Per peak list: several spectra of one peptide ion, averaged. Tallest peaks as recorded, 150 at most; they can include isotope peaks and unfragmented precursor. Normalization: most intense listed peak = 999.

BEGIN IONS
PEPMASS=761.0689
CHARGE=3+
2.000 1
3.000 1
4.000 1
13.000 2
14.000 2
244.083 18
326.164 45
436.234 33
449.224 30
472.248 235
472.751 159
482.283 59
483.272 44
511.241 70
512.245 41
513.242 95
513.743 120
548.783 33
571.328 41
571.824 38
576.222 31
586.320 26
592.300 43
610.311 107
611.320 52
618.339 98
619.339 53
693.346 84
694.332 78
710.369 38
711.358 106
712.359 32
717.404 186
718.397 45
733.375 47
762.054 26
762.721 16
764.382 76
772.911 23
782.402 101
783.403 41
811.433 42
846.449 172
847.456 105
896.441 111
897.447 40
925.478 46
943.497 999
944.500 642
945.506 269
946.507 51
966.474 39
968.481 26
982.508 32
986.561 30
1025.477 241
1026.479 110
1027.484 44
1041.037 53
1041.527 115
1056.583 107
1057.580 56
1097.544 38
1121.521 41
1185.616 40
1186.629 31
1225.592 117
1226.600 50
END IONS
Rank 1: SLPALNDVTANELPEVIAEASK
Match probability: 99%
Modifications: none | Monoisotopic mass: 2280.1849 Da | Matched intensity: 72% | Bonds covered: 10 of 21
Interpreted peaks:
y6+	618.339
y7+	717.404
y8+	846.449
y9+	943.497
y9++	472.248
y10+	1056.583
y11+	1185.616
y20++	1041.037
b5+	482.283
b7+	711.358
b10+	982.508
b12+	1225.592
y9-H2O+	925.478
b7-H2O+	693.346
b7-NH3+	694.332
internal PEV	326.164
internal PALND	511.241
internal PALNDV	610.311
y9++ 13C	472.751
internal PALND 13C	512.245
internal PALNDV 13C	611.320
y6+ 13C	619.339
b7+ 13C	712.359
y7+ 13C	718.397
y8+ 13C	847.456
y9+ 13C	944.500
y9+ 13C2	945.506
y9+ 13C3	946.507
y20++ 13C	1041.527
y10+ 13C	1057.580
y11+ 13C	1186.629
b12+ 13C	1226.600

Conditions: The sample comes from Zea mays. Which fragmentation method? CID.